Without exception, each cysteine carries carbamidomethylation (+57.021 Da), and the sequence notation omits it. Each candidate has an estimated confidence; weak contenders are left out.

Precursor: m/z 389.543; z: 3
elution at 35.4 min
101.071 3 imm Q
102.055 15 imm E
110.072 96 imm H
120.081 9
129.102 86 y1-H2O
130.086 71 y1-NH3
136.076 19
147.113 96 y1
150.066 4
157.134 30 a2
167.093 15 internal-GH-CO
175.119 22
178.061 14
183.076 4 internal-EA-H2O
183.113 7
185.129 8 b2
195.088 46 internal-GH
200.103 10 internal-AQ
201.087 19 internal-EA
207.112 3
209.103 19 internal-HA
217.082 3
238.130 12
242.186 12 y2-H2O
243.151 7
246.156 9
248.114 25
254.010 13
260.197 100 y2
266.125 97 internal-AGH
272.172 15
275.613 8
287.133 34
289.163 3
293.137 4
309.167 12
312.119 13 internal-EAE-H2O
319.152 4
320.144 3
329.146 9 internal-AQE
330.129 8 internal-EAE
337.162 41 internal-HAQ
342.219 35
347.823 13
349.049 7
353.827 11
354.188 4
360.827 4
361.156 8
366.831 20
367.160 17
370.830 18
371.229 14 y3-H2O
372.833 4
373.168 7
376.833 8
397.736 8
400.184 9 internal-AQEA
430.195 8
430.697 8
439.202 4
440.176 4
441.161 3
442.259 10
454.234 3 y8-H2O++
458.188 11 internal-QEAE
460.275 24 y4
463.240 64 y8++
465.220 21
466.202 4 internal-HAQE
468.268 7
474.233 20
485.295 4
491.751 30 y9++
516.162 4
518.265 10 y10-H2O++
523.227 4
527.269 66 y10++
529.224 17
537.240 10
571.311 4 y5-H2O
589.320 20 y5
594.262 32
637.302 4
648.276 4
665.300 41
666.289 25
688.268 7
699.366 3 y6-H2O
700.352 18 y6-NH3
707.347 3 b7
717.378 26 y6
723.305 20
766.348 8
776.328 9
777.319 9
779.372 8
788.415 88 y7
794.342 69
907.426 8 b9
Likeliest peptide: IAGHAQEAEIK
Conf.: 99%
Calculated mass: 1165.6091 Da
Share of listed intensity explained: 61%
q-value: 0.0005
Neutral mass: 1165.607 Da

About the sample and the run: Sample details: organism: microbial mat metagenome (Epsilon- and Gammaproteobacteria); material: filamentous microbial biofilm; setting: shallow-water marine gas vent, about 3 m depth; extract: total protein, Laemmli buffer and urea, in-gel trypsin digest; method: label-free nanoLC-MS/MS, C18, Q Exactive HF, data-dependent acquisition. Protease used: trypsin.